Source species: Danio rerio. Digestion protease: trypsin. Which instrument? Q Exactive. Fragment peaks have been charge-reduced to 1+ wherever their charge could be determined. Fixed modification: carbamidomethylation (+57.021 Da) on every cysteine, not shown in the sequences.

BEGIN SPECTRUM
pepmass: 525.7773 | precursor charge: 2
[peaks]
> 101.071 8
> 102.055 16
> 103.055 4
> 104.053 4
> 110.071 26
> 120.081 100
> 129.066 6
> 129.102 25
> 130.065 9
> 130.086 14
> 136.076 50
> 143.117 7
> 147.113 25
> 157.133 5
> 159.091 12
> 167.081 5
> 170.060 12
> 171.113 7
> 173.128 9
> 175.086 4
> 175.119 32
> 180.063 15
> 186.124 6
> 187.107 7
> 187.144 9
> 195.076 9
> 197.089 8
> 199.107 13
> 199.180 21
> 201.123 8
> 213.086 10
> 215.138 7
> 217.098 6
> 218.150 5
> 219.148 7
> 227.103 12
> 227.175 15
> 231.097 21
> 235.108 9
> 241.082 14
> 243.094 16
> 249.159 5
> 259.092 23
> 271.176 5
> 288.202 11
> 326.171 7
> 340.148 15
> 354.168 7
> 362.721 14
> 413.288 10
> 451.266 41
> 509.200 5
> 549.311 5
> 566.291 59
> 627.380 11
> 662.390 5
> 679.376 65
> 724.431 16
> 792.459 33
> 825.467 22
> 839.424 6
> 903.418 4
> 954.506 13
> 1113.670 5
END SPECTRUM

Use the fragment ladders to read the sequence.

The precursor appears at m/z 525.7773 with charge 2+; its neutral mass is 1049.540 Da.

y series, read from the C-terminus, beginning at water plus a proton (19.018):
y1 175.119: +156.101 = R
y2 288.202: +113.083 = L/I
y3 451.266: +163.064 = Y
y4 566.291: +115.025 = D
y5 679.376: +113.085 = L/I
y6 792.459: +113.083 = L/I
Delta (MH+ - last y): 258.09 = a mass that would fit E + E

What the steps support is <258.09>LLDYLR; they leave the rest open. I and L are not distinguished.

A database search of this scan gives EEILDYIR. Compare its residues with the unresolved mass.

EE weighs 258.085, for the gap of 258.09.
Whole peptide: calculated 1049.539 Da, measured 1049.540.

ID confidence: very high
Identified fragments:
  102.06 a1
  136.08 imm(Y)
  175.12 y1
  231.10 a2
  241.08 b2-H2O
  259.09 b2
  271.18 y2-NH3
  288.20 y2
  354.17 b3-H2O
  451.27 y3
  566.29 y4
  679.38 y5
  792.46 y6